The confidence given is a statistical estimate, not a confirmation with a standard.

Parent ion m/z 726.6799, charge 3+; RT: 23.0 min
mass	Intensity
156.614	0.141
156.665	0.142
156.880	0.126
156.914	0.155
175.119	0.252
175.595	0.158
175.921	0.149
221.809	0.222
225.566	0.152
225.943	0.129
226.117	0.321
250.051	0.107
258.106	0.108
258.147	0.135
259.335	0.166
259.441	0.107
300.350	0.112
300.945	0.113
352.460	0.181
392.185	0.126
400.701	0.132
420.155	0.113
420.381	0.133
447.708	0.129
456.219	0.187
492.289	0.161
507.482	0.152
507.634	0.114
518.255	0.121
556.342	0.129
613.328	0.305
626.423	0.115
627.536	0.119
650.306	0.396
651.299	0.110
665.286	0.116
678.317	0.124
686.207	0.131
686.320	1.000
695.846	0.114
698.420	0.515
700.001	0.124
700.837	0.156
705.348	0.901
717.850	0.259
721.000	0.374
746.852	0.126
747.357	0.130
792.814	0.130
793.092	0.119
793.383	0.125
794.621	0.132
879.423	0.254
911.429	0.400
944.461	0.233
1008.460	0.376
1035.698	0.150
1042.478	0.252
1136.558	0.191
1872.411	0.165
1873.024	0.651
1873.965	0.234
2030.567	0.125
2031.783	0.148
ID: GGTRGQEPQMKETIM[+15.9949]NQEK
How sure: secure
PTMs: oxidation on M15
Precursor error: -1.2 ppm
Intensity explained: 42%
Backbone bonds with an ion: 9 of 18
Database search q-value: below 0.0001
Protein's organism: Homo sapiens
Neutral mass: 2177.018 Da
Stretches of unproven order: G1-E7, N16-K19
Assignments: 258.147 y(2)-H2O, 392.185 b(8)++, 447.708 b(9)-NH3++, 456.219 b(9)++, 518.255 y(4), 650.306 b(12)++, 665.286 y(5), 686.320 b(7), 700.837 b(13)++, 705.348 precursor-CH4SO+++, 721.000 precursor-NH3+++, 746.852 y(12)++, 747.357 y(12)++ isotope, 879.423 y(7), 911.429 b(9), 944.461 y(8)-CH4SO, 1008.460 y(8), 1042.478 b(10), 1136.558 y(9)

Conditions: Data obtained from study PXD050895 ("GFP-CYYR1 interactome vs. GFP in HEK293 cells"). Taxonomy: Homo sapiens. The sample: strain: HEK293; material: cell lysate; extract: GFP-Trap affinity pull-down. Proteins were proteolysed with trypsin. Instrument: Q Exactive HF-X; fragmentation: HCD.